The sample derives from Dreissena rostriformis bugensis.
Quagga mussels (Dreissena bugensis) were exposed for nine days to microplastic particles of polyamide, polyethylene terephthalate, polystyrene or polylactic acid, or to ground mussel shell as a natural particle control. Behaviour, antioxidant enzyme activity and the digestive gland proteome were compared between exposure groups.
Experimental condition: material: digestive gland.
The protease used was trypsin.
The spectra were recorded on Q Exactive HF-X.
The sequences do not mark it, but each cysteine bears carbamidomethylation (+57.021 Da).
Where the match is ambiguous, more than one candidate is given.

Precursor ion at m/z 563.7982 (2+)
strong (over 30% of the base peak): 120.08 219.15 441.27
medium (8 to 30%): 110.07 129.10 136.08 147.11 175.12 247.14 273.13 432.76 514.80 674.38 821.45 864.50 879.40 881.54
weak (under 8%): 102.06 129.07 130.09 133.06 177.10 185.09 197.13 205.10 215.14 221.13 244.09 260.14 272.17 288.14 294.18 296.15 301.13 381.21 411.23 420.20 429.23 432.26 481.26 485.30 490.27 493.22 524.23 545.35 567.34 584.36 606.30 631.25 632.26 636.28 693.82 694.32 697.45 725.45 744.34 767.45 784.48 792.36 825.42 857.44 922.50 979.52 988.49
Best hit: FGTFEELKR (0.99)
Modifications: none
Molecular formula: C52H79N13O15
Precursor mass error: -0.0 ppm
Precursor neutral mass: 1125.582 Da
Residues whose order the peaks leave open: E6-K8
Ion assignments:
mz,ion
120.08,immonium F
175.12,y1
674.38,y5
821.45,y6
979.52,y8
545.35,y4
205.10,b2
411.23,y6^2
922.50,y7
481.26,y8-18^2
490.27,y8^2
102.06,immonium E
177.10,a2
288.14,b3-18